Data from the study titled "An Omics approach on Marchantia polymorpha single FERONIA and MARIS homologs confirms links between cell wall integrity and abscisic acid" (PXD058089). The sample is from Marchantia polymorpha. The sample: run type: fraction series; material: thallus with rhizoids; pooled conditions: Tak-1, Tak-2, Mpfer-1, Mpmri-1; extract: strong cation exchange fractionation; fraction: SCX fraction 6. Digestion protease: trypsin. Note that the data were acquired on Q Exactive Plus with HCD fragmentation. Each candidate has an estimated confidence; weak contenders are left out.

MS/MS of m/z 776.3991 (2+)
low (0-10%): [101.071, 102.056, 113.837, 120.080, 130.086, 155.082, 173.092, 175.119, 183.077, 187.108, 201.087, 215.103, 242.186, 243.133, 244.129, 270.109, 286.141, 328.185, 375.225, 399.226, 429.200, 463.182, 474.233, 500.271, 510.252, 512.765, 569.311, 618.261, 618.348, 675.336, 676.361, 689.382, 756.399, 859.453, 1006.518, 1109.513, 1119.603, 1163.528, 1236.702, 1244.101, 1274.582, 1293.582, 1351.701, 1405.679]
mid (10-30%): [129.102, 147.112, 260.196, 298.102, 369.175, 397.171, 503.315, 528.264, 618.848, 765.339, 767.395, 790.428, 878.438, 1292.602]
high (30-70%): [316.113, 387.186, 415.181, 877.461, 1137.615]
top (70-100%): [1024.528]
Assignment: EADVIFSTADKDLK (0.99)
Formula: C68H110N16O25; Calculated mass: 1550.7828 Da; Mass error: +0.5 ppm; Cleavages seen: 12 of 13; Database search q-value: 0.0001; Source protein: Uncharacterized protein (AXG93_2381s1380, A0A176VQ56); Position in protein: 2259-2272; Species: Marchantia polymorpha; Precursor neutral mass: 1550.784 Da
Assigned peaks: 102.056 [a1], 120.080 [imm(F)], 129.102 [y1-18], 130.086 [y1-17], 147.112 [y1], 173.092 [a2], 183.077 [b2-18], 187.108 [int(DV-28)], 201.087 [b2], 215.103 [int(DV)], 242.186 [y2-18], 244.129 [int(DK)], 260.196 [y2], 286.141 [int(ADV)], 298.102 [b3-18], 316.113 [b3], 328.185 [int(DVI)], 375.225 [y3], 387.186 [a4], 397.171 [b4-18], 399.226 [int(ADVI)], 415.181 [b4], 500.271 [a5], 503.315 [y4], 510.252 [b5-18], 512.765 [y9^2+], 528.264 [b5], 569.311 [y10^2+], 618.348 [y5], 618.848 [y11^2+], 675.336 [b6], 676.361 [y12^2+], 689.382 [y6], 767.395 [precursor-18^2+], 790.428 [y7], 859.453 [y8-18], 877.461 [y8], 1006.518 [y9-18], 1024.528 [y9], 1119.603 [y10-18], 1137.615 [y10], 1274.582 [b12-18], 1292.602 [b12], 1351.701 [y12], 1405.679 [b13]